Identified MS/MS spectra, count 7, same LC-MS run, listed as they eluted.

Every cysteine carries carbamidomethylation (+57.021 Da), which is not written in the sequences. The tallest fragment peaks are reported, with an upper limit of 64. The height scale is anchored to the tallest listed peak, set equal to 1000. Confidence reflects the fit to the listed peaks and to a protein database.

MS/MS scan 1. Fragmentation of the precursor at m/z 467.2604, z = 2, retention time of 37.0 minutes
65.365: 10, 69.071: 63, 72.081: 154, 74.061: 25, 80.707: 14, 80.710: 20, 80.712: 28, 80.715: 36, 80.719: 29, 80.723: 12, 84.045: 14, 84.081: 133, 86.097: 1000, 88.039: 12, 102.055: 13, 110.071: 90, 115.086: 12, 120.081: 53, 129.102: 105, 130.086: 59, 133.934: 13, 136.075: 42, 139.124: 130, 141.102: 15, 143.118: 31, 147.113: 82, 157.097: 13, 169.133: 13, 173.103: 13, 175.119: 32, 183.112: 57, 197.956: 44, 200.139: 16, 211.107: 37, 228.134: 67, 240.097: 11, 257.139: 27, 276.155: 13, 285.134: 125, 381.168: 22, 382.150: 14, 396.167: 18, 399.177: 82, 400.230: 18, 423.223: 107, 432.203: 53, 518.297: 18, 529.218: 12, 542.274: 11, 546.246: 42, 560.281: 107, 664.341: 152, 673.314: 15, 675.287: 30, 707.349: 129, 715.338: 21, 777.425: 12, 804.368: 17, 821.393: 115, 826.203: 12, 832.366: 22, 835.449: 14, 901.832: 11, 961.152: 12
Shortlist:
1. VGIGAQFGGK, probability 90%
Modified residues: none
Elemental formula: C42H68N12O12
Calculated mass: 932.5080 Da
Residues the ladder does not order: V1-G2, G4-G9
Fragment matches:
65.365: 10 <n/a>, 69.071: 63 <n/a>, 72.081: 154 <imm. V>, 74.061: 25 <n/a>, 80.707: 14 <n/a>, 80.710: 20 <n/a>, 80.712: 28 <n/a>, 80.715: 36 <n/a>, 80.719: 29 <n/a>, 80.723: 12 <n/a>, 84.045: 14 <imm. Q-17>, 84.081: 133 <imm. K-17>, 86.097: 1000 <imm. L/I>, 88.039: 12 <n/a>, 102.055: 13 <n/a>, 110.071: 90 <n/a>, 115.086: 12 <n/a>, 120.081: 53 <imm. F>, 129.102: 105 <a(2)>, 130.086: 59 <y(1)-17>, 133.934: 13 <n/a>, 136.075: 42 <n/a>, 139.124: 130 <n/a>, 141.102: 15 <n/a>, 143.118: 31 <n/a>, 147.113: 82 <y(1)>, 157.097: 13 <b(2)>, 169.133: 13 <n/a>, 173.103: 13 <n/a>, 175.119: 32 <n/a>, 183.112: 57 <n/a>, 197.956: 44 <n/a>, 200.139: 16 <n/a>, 211.107: 37 <n/a>, 228.134: 67 <n/a>, 240.097: 11 <n/a>, 257.139: 27 <n/a>, 276.155: 13 <n/a>, 285.134: 125 <n/a>, 381.168: 22 <n/a>, 382.150: 14 <n/a>, 396.167: 18 <n/a>, 399.177: 82 <n/a>, 400.230: 18 <n/a>, 423.223: 107 <n/a>, 432.203: 53 <n/a>, 518.297: 18 <n/a>, 529.218: 12 <n/a>, 542.274: 11 <n/a>, 546.246: 42 <n/a>, 560.281: 107 <n/a>, 664.341: 152 <y(7)>, 673.314: 15 <n/a>, 675.287: 30 <n/a>, 707.349: 129 <n/a>, 715.338: 21 <n/a>, 777.425: 12 <y(8)>, 804.368: 17 <n/a>, 821.393: 115 <n/a>, 826.203: 12 <n/a>, 832.366: 22 <n/a>, 835.449: 14 <n/a>, 901.832: 11 <n/a>, 961.152: 12 <n/a>
Likely interfering peptide: INFHFEK (2+, m/z 467.74): b(2) 228.134, y(2) 276.155, y(3) 423.223, y(4) 560.281, y(5) 707.349, y(6) 821.393

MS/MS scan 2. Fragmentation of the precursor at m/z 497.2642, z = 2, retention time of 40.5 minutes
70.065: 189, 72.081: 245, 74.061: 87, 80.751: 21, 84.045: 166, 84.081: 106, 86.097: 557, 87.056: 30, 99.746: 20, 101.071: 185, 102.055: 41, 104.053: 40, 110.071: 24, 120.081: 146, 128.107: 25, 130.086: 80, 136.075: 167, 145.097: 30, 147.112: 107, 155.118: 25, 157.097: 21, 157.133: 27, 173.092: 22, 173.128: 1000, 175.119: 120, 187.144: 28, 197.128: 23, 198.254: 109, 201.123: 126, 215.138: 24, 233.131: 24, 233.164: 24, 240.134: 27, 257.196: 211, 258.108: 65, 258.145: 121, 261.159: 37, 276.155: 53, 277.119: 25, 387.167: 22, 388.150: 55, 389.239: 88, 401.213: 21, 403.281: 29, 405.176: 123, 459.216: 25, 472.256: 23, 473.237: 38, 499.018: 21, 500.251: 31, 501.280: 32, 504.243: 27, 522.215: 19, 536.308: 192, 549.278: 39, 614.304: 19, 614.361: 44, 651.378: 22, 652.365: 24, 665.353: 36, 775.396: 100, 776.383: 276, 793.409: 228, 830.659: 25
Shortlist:
1. TVQEFLEK, probability 99%
Modified residues: none
Elemental formula: C45H72N10O15
Calculated mass: 992.5179 Da
Protein: PDZ domain-containing protein (A0A3Q0KKX8)
Residues the ladder does not order: T1-V2
Fragment matches:
70.065: 189 <n/a>, 72.081: 245 <imm. V>, 74.061: 87 <a(1)>, 80.751: 21 <n/a>, 84.045: 166 <imm. E-18>, 84.081: 106 <imm. K-17>, 86.097: 557 <imm. L/I>, 87.056: 30 <n/a>, 99.746: 20 <n/a>, 101.071: 185 <imm. Q>, 102.055: 41 <imm. E>, 104.053: 40 <n/a>, 110.071: 24 <n/a>, 120.081: 146 <imm. F>, 128.107: 25 <n/a>, 130.086: 80 <y(1)-17>, 136.075: 167 <n/a>, 145.097: 30 <n/a>, 147.112: 107 <y(1)>, 155.118: 25 <n/a>, 157.097: 21 <n/a>, 157.133: 27 <n/a>, 173.092: 22 <n/a>, 173.128: 1000 <a(2)>, 175.119: 120 <n/a>, 187.144: 28 <n/a>, 197.128: 23 <n/a>, 198.254: 109 <n/a>, 201.123: 126 <b(2)>, 215.138: 24 <n/a>, 233.131: 24 <n/a>, 233.164: 24 <int FL-28>, 240.134: 27 <n/a>, 257.196: 211 <n/a>, 258.108: 65 <int QE>, 258.145: 121 <y(2)-18>, 261.159: 37 <int FL>, 276.155: 53 <y(2)>, 277.119: 25 <int EF>, 387.167: 22 <int QEF-18>, 388.150: 55 <n/a>, 389.239: 88 <y(3)>, 401.213: 21 <n/a>, 403.281: 29 <n/a>, 405.176: 123 <int QEF>, 459.216: 25 <n/a>, 472.256: 23 <n/a>, 473.237: 38 <n/a>, 499.018: 21 <n/a>, 500.251: 31 <n/a>, 501.280: 32 <n/a>, 504.243: 27 <int VQEF>, 522.215: 19 <n/a>, 536.308: 192 <y(4)>, 549.278: 39 <n/a>, 614.304: 19 <n/a>, 614.361: 44 <n/a>, 651.378: 22 <n/a>, 652.365: 24 <n/a>, 665.353: 36 <y(5)>, 775.396: 100 <y(6)-18>, 776.383: 276 <y(6)-17>, 793.409: 228 <y(6)>, 830.659: 25 <n/a>

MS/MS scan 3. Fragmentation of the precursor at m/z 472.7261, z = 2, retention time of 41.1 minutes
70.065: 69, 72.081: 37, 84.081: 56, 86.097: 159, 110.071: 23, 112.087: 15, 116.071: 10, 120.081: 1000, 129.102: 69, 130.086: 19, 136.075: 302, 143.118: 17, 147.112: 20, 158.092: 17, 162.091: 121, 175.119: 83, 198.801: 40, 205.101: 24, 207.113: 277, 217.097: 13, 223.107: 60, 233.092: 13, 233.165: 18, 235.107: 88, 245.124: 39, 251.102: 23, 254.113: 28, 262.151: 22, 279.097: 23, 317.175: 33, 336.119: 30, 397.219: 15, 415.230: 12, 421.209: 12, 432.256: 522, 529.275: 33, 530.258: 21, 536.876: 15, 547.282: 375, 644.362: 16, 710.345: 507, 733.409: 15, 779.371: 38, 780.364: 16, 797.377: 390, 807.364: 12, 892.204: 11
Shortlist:
1. FSYDGLSR, probability 99%
Modified residues: none
Elemental formula: C42H61N11O14
Calculated mass: 943.4399 Da
Protein: NADH-ubiquinone oxidoreductase 75 kDa subunit, mitochondrial (A0A3Q0KEP5)
Residues the ladder does not order: G5-L6
Fragment matches:
70.065: 69 <n/a>, 72.081: 37 <n/a>, 84.081: 56 <n/a>, 86.097: 159 <imm. L/I>, 110.071: 23 <n/a>, 112.087: 15 <imm. R-17>, 116.071: 10 <n/a>, 120.081: 1000 <imm. F>, 129.102: 69 <n/a>, 130.086: 19 <n/a>, 136.075: 302 <imm. Y>, 143.118: 17 <n/a>, 147.112: 20 <n/a>, 158.092: 17 <y(1)-17>, 162.091: 121 <n/a>, 175.119: 83 <y(1)>, 198.801: 40 <n/a>, 205.101: 24 <n/a>, 207.113: 277 <a(2)>, 217.097: 13 <b(2)-18>, 223.107: 60 <int SY-28>, 233.092: 13 <int SY-18>, 233.165: 18 <n/a>, 235.107: 88 <b(2)>, 245.124: 39 <y(2)-17>, 251.102: 23 <int SY>, 254.113: 28 <n/a>, 262.151: 22 <y(2)>, 279.097: 23 <int YD>, 317.175: 33 <n/a>, 336.119: 30 <int YDG>, 397.219: 15 <n/a>, 415.230: 12 <y(4)-17>, 421.209: 12 <n/a>, 432.256: 522 <y(4)>, 529.275: 33 <y(5)-18>, 530.258: 21 <y(5)-17>, 536.876: 15 <n/a>, 547.282: 375 <y(5)>, 644.362: 16 <n/a>, 710.345: 507 <y(6)>, 733.409: 15 <n/a>, 779.371: 38 <y(7)-18>, 780.364: 16 <n/a>, 797.377: 390 <y(7)>, 807.364: 12 <n/a>, 892.204: 11 <n/a>

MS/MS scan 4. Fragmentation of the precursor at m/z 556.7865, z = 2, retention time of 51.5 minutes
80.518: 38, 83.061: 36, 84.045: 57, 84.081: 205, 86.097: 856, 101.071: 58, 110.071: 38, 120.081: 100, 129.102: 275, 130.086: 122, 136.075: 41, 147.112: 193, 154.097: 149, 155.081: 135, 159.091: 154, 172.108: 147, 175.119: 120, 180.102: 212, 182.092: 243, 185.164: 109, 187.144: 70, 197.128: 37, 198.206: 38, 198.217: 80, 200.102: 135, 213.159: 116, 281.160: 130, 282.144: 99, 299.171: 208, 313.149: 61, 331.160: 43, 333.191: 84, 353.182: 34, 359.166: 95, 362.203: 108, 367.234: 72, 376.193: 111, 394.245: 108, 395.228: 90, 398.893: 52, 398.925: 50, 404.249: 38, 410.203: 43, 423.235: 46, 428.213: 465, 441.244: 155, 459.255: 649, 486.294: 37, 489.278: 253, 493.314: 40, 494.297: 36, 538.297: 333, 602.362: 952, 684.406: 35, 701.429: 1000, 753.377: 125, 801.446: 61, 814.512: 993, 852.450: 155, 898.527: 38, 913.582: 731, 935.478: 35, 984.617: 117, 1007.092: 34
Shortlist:
1. IM(ox)VSDFGLSK, probability 90%
Modified residues: oxidation on M2
Elemental formula: C49H81N11O16S
Calculated mass: 1111.5583 Da
Protein: Putative calcium/calmodulin-dependent protein kinase (A0A3Q0KH15)
Residues the ladder does not order: I1-M2, S4-F6, G7-S9
Fragment matches:
80.518: 38 <n/a>, 83.061: 36 <n/a>, 84.045: 57 <n/a>, 84.081: 205 <imm. K-17>, 86.097: 856 <imm. L/I>, 101.071: 58 <n/a>, 110.071: 38 <n/a>, 120.081: 100 <imm. F>, 129.102: 275 <y(1)-18>, 130.086: 122 <y(1)-17>, 136.075: 41 <n/a>, 147.112: 193 <y(1)>, 154.097: 149 <n/a>, 155.081: 135 <n/a>, 159.091: 154 <n/a>, 172.108: 147 <n/a>, 175.119: 120 <n/a>, 180.102: 212 <n/a>, 182.092: 243 <n/a>, 185.164: 109 <n/a>, 187.144: 70 <n/a>, 197.128: 37 <b(2)-64>, 198.206: 38 <n/a>, 198.217: 80 <n/a>, 200.102: 135 <n/a>, 213.159: 116 <n/a>, 281.160: 130 <n/a>, 282.144: 99 <n/a>, 299.171: 208 <n/a>, 313.149: 61 <n/a>, 331.160: 43 <n/a>, 333.191: 84 <n/a>, 353.182: 34 <n/a>, 359.166: 95 <n/a>, 362.203: 108 <n/a>, 367.234: 72 <n/a>, 376.193: 111 <n/a>, 394.245: 108 <n/a>, 395.228: 90 <n/a>, 398.893: 52 <n/a>, 398.925: 50 <n/a>, 404.249: 38 <y(4)>, 410.203: 43 <n/a>, 423.235: 46 <n/a>, 428.213: 465 <n/a>, 441.244: 155 <n/a>, 459.255: 649 <n/a>, 486.294: 37 <n/a>, 489.278: 253 <n/a>, 493.314: 40 <n/a>, 494.297: 36 <n/a>, 538.297: 333 <n/a>, 602.362: 952 <n/a>, 684.406: 35 <n/a>, 701.429: 1000 <n/a>, 753.377: 125 <y(7)>, 801.446: 61 <n/a>, 814.512: 993 <n/a>, 852.450: 155 <y(8)>, 898.527: 38 <n/a>, 913.582: 731 <n/a>, 935.478: 35 <y(9)-64>, 984.617: 117 <n/a>, 1007.092: 34 <n/a>
Likely interfering peptide: QAVLVLINSR (2+, m/z 556.84): y(1) 175.119, b(2) 200.102, b(3) 299.171, y(3) 376.193, y(4) 489.278, y(5) 602.362, y(6) 701.429, y(7) 814.512, y(8) 913.582, y(9) 984.617

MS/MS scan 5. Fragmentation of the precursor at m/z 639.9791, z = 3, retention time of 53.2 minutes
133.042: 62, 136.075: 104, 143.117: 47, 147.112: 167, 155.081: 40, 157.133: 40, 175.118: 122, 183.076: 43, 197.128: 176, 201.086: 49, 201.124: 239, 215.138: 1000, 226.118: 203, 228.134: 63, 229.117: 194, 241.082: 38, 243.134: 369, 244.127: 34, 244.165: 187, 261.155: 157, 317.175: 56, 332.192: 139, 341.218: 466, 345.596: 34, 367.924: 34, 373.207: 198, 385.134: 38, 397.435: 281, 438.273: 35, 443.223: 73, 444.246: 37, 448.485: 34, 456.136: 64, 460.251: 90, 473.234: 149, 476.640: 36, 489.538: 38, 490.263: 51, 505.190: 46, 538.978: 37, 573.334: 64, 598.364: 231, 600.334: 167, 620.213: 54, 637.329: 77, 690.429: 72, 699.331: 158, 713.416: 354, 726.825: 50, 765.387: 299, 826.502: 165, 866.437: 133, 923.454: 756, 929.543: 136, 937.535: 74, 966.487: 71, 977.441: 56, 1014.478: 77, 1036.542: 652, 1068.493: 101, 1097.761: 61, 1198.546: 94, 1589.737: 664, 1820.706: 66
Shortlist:
1. LEEDNDCIKDLLQANK, probability 90%
Modified residues: only the fixed ones
Elemental formula: C79H132N22O31S
Calculated mass: 1916.9150 Da
Protein: Putative golgi reassembly stacking protein 2 (Grasp2) (A0A3Q0KSK0)
Residues the ladder does not order: L1-E2, E3-I8, K9-L11
Fragment matches:
133.042: 62 <imm. C(cam)>, 136.075: 104 <n/a>, 143.117: 47 <n/a>, 147.112: 167 <y(1)>, 155.081: 40 <n/a>, 157.133: 40 <n/a>, 175.118: 122 <n/a>, 183.076: 43 <n/a>, 197.128: 176 <n/a>, 201.086: 49 <n/a>, 201.124: 239 <n/a>, 215.138: 1000 <a(2)>, 226.118: 203 <n/a>, 228.134: 63 <n/a>, 229.117: 194 <n/a>, 241.082: 38 <n/a>, 243.134: 369 <b(2)>, 244.127: 34 <y(2)-17>, 244.165: 187 <n/a>, 261.155: 157 <y(2)>, 317.175: 56 <n/a>, 332.192: 139 <y(3)>, 341.218: 466 <n/a>, 345.596: 34 <n/a>, 367.924: 34 <n/a>, 373.207: 198 <n/a>, 385.134: 38 <n/a>, 397.435: 281 <n/a>, 438.273: 35 <n/a>, 443.223: 73 <y(4)-17>, 444.246: 37 <n/a>, 448.485: 34 <n/a>, 456.136: 64 <n/a>, 460.251: 90 <y(4)>, 473.234: 149 <n/a>, 476.640: 36 <n/a>, 489.538: 38 <n/a>, 490.263: 51 <n/a>, 505.190: 46 <n/a>, 538.978: 37 <n/a>, 573.334: 64 <y(5)>, 598.364: 231 <n/a>, 600.334: 167 <n/a>, 620.213: 54 <n/a>, 637.329: 77 <n/a>, 690.429: 72 <n/a>, 699.331: 158 <n/a>, 713.416: 354 <n/a>, 726.825: 50 <n/a>, 765.387: 299 <n/a>, 826.502: 165 <n/a>, 866.437: 133 <n/a>, 923.454: 756 <n/a>, 929.543: 136 <y(8)>, 937.535: 74 <n/a>, 966.487: 71 <n/a>, 977.441: 56 <n/a>, 1014.478: 77 <n/a>, 1036.542: 652 <n/a>, 1068.493: 101 <n/a>, 1097.761: 61 <n/a>, 1198.546: 94 <n/a>, 1589.737: 664 <n/a>, 1820.706: 66 <n/a>

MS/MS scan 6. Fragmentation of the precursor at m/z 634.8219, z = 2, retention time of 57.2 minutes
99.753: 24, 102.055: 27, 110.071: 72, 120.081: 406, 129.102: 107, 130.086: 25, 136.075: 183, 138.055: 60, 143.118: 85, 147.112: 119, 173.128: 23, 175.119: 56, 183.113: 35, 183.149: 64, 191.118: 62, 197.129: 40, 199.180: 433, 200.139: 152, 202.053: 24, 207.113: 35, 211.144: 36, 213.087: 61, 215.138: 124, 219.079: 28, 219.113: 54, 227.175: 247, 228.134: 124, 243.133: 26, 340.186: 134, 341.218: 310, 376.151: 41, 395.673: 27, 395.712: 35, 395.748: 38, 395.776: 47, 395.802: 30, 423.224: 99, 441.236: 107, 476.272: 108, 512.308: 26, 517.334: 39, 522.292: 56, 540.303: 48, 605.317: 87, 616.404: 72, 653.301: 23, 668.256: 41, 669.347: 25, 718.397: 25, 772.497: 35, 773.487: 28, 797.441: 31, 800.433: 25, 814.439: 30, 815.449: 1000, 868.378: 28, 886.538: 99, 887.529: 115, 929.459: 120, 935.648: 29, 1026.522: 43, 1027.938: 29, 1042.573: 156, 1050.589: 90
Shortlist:
1. ELPDYYEVIK, probability 90%
Modified residues: none
Elemental formula: C60H89N11O19
Calculated mass: 1267.6336 Da
Protein: Helicase, putative (A0A3Q0KR71)
Residues the ladder does not order: E1-L2, Y5-I9
Fragment matches:
99.753: 24 <n/a>, 102.055: 27 <a(1)>, 110.071: 72 <n/a>, 120.081: 406 <n/a>, 129.102: 107 <y(1)-18>, 130.086: 25 <y(1)-17>, 136.075: 183 <imm. Y>, 138.055: 60 <n/a>, 143.118: 85 <n/a>, 147.112: 119 <y(1)>, 173.128: 23 <n/a>, 175.119: 56 <n/a>, 183.113: 35 <n/a>, 183.149: 64 <n/a>, 191.118: 62 <n/a>, 197.129: 40 <n/a>, 199.180: 433 <n/a>, 200.139: 152 <n/a>, 202.053: 24 <n/a>, 207.113: 35 <n/a>, 211.144: 36 <n/a>, 213.087: 61 <n/a>, 215.138: 124 <a(2)>, 219.079: 28 <n/a>, 219.113: 54 <n/a>, 227.175: 247 <n/a>, 228.134: 124 <n/a>, 243.133: 26 <b(2)>, 340.186: 134 <b(3)>, 341.218: 310 <n/a>, 376.151: 41 <n/a>, 395.673: 27 <n/a>, 395.712: 35 <n/a>, 395.748: 38 <n/a>, 395.776: 47 <n/a>, 395.802: 30 <n/a>, 423.224: 99 <n/a>, 441.236: 107 <n/a>, 476.272: 108 <n/a>, 512.308: 26 <n/a>, 517.334: 39 <n/a>, 522.292: 56 <n/a>, 540.303: 48 <n/a>, 605.317: 87 <n/a>, 616.404: 72 <n/a>, 653.301: 23 <n/a>, 668.256: 41 <n/a>, 669.347: 25 <n/a>, 718.397: 25 <n/a>, 772.497: 35 <n/a>, 773.487: 28 <n/a>, 797.441: 31 <n/a>, 800.433: 25 <n/a>, 814.439: 30 <y(6)>, 815.449: 1000 <n/a>, 868.378: 28 <n/a>, 886.538: 99 <n/a>, 887.529: 115 <n/a>, 929.459: 120 <y(7)>, 935.648: 29 <n/a>, 1026.522: 43 <y(8)>, 1027.938: 29 <n/a>, 1042.573: 156 <n/a>, 1050.589: 90 <n/a>
Likely interfering peptide: LINIPLETVEK (2+, m/z 634.88): b(2) 227.175, b(3) 341.218, y(4) 476.272, y(5) 605.317, y(6) 718.397, y(7) 815.449, y(9) 1042.573

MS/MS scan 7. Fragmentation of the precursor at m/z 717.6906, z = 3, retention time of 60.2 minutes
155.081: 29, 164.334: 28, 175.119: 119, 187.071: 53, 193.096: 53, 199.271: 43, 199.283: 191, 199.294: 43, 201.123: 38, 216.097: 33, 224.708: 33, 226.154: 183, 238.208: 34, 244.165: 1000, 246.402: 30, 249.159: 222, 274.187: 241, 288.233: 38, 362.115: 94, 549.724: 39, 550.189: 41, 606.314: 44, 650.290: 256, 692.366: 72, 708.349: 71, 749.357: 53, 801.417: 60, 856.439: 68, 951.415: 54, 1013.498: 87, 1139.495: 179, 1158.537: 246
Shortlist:
1. EGIITASQIVSTDSVSEVCR, probability 90%
Modified residues: only the fixed ones
Elemental formula: C88H151N25O35S
Calculated mass: 2150.0525 Da
Protein: VHS-domain-containing protein (A0A5K4FER3)
Residues the ladder does not order: E1-G2, I3-V10, S11-T12, D13-S14, S16-C19
Fragment matches:
155.081: 29 <n/a>, 164.334: 28 <n/a>, 175.119: 119 <y(1)>, 187.071: 53 <b(2)>, 193.096: 53 <n/a>, 199.271: 43 <n/a>, 199.283: 191 <n/a>, 199.294: 43 <n/a>, 201.123: 38 <n/a>, 216.097: 33 <n/a>, 224.708: 33 <n/a>, 226.154: 183 <n/a>, 238.208: 34 <n/a>, 244.165: 1000 <n/a>, 246.402: 30 <n/a>, 249.159: 222 <n/a>, 274.187: 241 <n/a>, 288.233: 38 <n/a>, 362.115: 94 <n/a>, 549.724: 39 <n/a>, 550.189: 41 <n/a>, 606.314: 44 <n/a>, 650.290: 256 <y(5)>, 692.366: 72 <n/a>, 708.349: 71 <n/a>, 749.357: 53 <y(6)>, 801.417: 60 <n/a>, 856.439: 68 <n/a>, 951.415: 54 <y(8)>, 1013.498: 87 <n/a>, 1139.495: 179 <y(10)>, 1158.537: 246 <n/a>

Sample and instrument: Source species: Schistosoma mansoni. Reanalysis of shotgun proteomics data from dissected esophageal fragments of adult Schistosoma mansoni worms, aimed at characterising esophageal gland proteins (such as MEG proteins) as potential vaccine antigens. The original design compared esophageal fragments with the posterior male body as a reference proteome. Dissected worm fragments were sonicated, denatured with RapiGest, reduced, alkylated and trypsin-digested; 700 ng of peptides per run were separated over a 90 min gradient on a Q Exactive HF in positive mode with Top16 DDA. Conditions of this sample: material: esophageal fragment of adult worm; time: adult, 45 days after mouse infection. Cleaved with trypsin. Mass spectrometer used: Q Exactive HF.